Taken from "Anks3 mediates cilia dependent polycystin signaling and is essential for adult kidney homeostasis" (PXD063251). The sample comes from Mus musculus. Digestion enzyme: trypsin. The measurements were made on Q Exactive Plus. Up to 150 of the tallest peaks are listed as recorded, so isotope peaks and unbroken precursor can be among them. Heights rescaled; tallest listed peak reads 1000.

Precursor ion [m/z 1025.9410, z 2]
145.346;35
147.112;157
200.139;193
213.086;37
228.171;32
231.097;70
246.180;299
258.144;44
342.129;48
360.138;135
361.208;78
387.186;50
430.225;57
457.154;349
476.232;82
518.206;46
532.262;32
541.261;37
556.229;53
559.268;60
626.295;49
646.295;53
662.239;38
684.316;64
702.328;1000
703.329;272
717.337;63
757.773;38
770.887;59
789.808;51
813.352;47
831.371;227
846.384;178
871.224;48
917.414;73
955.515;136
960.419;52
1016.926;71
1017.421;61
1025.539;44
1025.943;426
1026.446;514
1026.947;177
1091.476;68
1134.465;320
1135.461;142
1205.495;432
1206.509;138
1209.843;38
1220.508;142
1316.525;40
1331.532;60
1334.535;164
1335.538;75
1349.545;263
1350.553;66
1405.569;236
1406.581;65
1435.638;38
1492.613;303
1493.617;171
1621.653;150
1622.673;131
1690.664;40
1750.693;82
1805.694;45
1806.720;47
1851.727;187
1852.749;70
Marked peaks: 147.112 y1, 200.139 b2, 213.086 int(TE-H2O), 228.171 y2-H2O, 231.097 int(TE), 246.180 y2, 342.129 int(PED), 360.138 int(TEE), 361.208 y3, 430.225 b4, 457.154 int(PEDD), 476.232 y4, 541.261 b5-H2O, 559.268 b5, 646.295 b6, 684.316 y6-H2O, 702.328 y6, 703.329 y6 M+1, 717.337 b7, 813.352 y7-H2O, 831.371 y7, 846.384 b8, 917.414 b9, 960.419 y8, 1016.926 parent-H2O^2, 1017.421 parent-H2O^2 M+1, 1025.943 parent^2, 1026.446 parent^2 M+1, 1026.947 parent^2 M+2, 1091.476 b10, 1134.465 y9, 1135.461 y9 M+1, 1205.495 y10, 1220.508 b11, 1316.525 y11-H2O, 1331.532 b12-H2O, 1334.535 y11, 1335.538 y11 M+1, 1349.545 b12, 1350.553 b12 M+1, 1405.569 y12, 1406.581 y12 M+1, 1492.613 y13, 1493.617 y13 M+1, 1621.653 y14, 1690.664 b15, 1750.693 y15, 1805.694 b16, 1851.727 y16
Proposed peptide: AKTEESAEAC[+71.0371]EEPEDDVK
Confidence in the match: probable, 90%
Elemental formula: C82H131N21O38S; Theoretical neutral mass: 2049.8685 Da; Intensity explained: 87%; Neutral mass: 2049.867 Da